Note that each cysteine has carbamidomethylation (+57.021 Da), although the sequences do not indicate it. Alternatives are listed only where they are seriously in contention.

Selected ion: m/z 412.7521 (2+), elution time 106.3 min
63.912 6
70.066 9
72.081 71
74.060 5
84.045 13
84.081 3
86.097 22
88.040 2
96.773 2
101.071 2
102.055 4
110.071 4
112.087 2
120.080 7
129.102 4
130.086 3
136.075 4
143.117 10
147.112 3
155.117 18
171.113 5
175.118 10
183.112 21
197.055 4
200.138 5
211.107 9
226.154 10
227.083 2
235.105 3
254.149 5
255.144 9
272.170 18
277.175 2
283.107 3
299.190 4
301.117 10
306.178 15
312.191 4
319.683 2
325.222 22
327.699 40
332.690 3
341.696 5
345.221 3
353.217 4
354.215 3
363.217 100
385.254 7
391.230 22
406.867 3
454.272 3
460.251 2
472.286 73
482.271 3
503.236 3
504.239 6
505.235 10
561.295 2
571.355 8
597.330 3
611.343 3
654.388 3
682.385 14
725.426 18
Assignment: no peptide assigned

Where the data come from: Experimental condition: organism: Synechococcus; treatment: cyanophage infection. Protease: trypsin. The spectra come from Q Exactive, and fragmentation was by HCD.